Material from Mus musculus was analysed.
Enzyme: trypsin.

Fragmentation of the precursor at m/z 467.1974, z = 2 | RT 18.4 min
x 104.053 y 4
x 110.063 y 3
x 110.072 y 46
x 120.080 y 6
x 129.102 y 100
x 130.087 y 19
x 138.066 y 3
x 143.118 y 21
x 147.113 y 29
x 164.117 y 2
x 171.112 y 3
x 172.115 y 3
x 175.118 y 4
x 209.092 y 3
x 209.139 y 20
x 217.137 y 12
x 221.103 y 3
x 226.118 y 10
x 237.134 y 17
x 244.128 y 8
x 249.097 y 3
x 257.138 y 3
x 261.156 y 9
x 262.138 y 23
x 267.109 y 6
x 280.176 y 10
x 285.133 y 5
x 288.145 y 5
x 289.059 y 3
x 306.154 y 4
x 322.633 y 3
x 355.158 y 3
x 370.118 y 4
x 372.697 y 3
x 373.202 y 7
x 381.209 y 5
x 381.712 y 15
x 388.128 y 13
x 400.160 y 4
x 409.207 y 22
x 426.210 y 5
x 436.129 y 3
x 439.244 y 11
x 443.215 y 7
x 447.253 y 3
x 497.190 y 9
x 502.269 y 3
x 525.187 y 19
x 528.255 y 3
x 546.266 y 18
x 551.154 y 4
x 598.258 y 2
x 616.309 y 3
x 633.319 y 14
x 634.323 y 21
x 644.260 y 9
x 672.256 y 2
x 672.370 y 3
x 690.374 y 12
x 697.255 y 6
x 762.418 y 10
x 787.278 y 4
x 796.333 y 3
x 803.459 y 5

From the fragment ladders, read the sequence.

Given a precursor m/z of 467.1974 and a charge of 2+, the neutral mass equals 932.380 Da.

y-ion series, C-terminus onward, starting at 19.018 (water plus a proton):
y1 147.113: +128.095 = K
y2 262.138: +115.025 = D
y3 409.207: +147.069 = F
y4 546.266: +137.059 = H
y5 697.255: +150.989 = C(+47.98)
y6 796.333: +99.078 = V
Final y -> MH+: 137.05 = H

b series (read from the N-terminus; start 1.007, a proton):
b2 237.134: +236.127 = maybe H + V; order not shown
b3 388.128: +150.994 = C(+47.98)
b4 525.187: +137.059 = H
b5 672.256: +147.069 = F
b6 787.278: +115.022 = D
Taking water and the last b ion from MH+ leaves 128.10 = K

Answer: the peptide is HVC(+47.98)HFDK, with calculated mass 932.381 Da.

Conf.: 90%
Ions assigned: 110.072 -> immonium H, 120.080 -> immonium F, 129.102 -> y(1)-H2O+, 130.087 -> y(1)-NH3+, 147.113 -> y(1)+, 209.139 -> a(2)+, 237.134 -> b(2)+, 244.128 -> y(2)-H2O+, 257.138 -> int. HF-CO, 262.138 -> y(2)+, 285.133 -> int. HF, 289.059 -> int. C(+47.98)H, 370.118 -> b(3)-H2O+, 388.128 -> b(3)+, 400.160 -> int. HFD, 409.207 -> y(3)+, 436.129 -> int. C(+47.98)HF, 497.190 -> a(4)+, 525.187 -> b(4)+, 528.255 -> y(4)-H2O+, 546.266 -> y(4)+, 551.154 -> int. C(+47.98)HFD, 644.260 -> a(5)+, 672.256 -> b(5)+, 697.255 -> y(5)+, 787.278 -> b(6)+, 796.333 -> y(6)+